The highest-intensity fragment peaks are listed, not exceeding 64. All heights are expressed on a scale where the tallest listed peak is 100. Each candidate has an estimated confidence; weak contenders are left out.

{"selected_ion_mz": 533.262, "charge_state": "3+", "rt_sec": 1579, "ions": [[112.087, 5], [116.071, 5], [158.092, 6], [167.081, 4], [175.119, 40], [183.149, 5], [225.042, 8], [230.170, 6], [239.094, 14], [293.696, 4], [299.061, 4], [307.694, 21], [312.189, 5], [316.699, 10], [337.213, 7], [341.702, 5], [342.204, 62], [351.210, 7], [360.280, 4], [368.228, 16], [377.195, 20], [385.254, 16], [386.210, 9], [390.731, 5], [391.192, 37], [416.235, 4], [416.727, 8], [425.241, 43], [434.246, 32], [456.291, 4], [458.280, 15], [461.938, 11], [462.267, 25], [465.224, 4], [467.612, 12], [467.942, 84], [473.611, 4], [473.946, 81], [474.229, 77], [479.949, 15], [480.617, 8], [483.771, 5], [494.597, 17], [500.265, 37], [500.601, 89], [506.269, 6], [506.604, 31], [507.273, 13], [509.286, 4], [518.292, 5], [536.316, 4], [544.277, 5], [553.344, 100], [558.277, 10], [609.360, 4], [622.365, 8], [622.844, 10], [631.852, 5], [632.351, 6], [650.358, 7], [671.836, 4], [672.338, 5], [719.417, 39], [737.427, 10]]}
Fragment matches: 175.119 y1 +R, 385.254 y3 +PL, 456.291 y4 +A, 553.344 y5 +P, 458.280 b2 +[TMT6plex]-LD, 307.694 b3^2+ +R, 391.192 b4^2+ +S[Phospho], 158.092 y1-17, 368.228 y3-17, 536.316 y5-17, 622.365 y6-98, 719.417 y7-98, 342.204 b4-98^2+, 390.731 b5-98^2+, 474.229 b6-98^2+, 558.277 b8-98^2+, 500.601 prec-98^3+, 112.087 imm R-17, 230.170 tag ion
Candidate: [TMT6plex]-LDRS[Phospho]PS[Phospho]PAPLR 99%
PTMs: a TMT 6/10/11-plex tag on the N-terminus, phosphorylation on S4 and phosphorylation on S6 | Formula: C60[13C]4H111N18[15N]O24P2 | Calculated mass: 1596.7629 Da | Share of listed intensity explained: 48% | Bonds covered: 7 of 10 | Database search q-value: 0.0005 | Protein match: Tight junction protein ZO-2a isoform X1 (tjp2a, A0A8M3B637) | Residues: 385-395 | Measured neutral mass: 1596.764 Da

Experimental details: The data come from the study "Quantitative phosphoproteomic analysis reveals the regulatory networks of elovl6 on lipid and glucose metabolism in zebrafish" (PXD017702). The sample analysed here came from Danio rerio. Recorded for this sample: material: liver; extract: IMAC phosphopeptide enrichment; tmt mix: wild type and elovl6 knockout livers. Cleaved with trypsin. Acquisition details: instrument Q Exactive Plus, fragmentation HCD.